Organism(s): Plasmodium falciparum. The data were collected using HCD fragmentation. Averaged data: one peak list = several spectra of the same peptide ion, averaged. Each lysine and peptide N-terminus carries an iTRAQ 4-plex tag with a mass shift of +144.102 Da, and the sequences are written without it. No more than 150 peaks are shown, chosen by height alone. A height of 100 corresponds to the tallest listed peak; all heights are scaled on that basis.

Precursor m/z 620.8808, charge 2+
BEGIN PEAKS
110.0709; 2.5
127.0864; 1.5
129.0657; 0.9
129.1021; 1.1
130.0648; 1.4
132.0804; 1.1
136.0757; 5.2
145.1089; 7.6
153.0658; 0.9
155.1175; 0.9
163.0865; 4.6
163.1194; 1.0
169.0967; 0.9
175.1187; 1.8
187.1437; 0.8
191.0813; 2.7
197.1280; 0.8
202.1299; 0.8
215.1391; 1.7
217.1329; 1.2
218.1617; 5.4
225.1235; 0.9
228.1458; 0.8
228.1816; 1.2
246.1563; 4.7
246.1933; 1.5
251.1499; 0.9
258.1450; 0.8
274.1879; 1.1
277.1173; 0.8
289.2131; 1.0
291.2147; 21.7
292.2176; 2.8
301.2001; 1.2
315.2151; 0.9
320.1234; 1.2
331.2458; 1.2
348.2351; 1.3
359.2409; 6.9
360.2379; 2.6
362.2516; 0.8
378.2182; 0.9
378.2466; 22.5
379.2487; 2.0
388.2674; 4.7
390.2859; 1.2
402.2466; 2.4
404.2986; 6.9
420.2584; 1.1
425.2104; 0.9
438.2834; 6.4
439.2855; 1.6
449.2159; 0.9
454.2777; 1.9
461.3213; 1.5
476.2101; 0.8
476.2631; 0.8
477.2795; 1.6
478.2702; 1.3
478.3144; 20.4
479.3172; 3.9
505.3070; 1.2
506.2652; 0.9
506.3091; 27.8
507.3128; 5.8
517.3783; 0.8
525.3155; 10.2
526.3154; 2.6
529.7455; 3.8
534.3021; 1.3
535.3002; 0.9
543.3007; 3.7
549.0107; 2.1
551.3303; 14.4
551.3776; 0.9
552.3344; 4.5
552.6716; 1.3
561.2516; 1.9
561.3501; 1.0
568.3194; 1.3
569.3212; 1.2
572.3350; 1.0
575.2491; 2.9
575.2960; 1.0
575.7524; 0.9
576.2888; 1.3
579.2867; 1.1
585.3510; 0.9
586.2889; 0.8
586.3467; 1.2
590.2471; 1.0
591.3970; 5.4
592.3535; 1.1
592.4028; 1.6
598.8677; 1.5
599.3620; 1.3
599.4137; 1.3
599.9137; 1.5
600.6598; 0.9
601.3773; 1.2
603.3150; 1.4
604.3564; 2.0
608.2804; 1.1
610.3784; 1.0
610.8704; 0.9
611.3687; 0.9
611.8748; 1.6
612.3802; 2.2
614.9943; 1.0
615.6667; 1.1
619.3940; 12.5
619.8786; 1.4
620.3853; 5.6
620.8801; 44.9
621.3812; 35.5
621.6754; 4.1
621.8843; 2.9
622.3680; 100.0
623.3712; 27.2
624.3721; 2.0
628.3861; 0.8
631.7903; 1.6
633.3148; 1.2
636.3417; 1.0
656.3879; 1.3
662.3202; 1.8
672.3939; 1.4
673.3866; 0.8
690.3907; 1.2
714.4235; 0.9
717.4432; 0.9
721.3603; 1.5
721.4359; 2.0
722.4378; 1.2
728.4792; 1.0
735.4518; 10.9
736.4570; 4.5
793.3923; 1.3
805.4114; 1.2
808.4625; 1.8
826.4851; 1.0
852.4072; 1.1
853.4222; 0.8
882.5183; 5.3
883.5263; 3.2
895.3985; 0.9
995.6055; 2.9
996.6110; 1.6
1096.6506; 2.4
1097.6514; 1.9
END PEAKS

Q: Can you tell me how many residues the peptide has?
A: 8 amino acid residues.

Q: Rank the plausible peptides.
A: TLFLPFSK, 0.98

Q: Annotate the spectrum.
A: 145.1089: whole tag; 218.1617: a1; 246.1563: b1; 274.1879: y1-NH3; 291.2147: y1; 292.2176: y1 M+1; 331.2458: a2; 359.2409: b2; 360.2379: y2-H2O; 378.2466: y2; 379.2487: y2 M+1; 478.3144: a3; 479.3172: a3 M+1; 506.3091: b3; 507.3128: b3 M+1; 525.3155: y3; 526.3154: y3 M+1; 601.3773: b4-H2O; 604.3564: y4-H2O; 611.8748: precursor-H2O++; 612.3802: precursor-H2O++ M+1; 620.8801: precursor++; 621.3812: precursor++ M+1; 621.8843: precursor++ M+2; 717.4432: y5-H2O; 735.4518: y5; 736.4570: y5 M+1; 882.5183: y6; 883.5263: y6 M+1; 995.6055: y7; 996.6110: y7 M+1

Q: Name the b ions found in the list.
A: b1, b2 and b3.

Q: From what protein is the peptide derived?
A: Eukaryotic translation initiation factor 2-alpha kinase PK4 (PK4, C6KTB8), residues 1368 to 1375.

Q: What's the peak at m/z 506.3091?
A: m/z 506.3091 is b3: the first 3 residues (TLF), charge 1+.

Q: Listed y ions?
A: y1, y2, y3, y5, y6 and y7.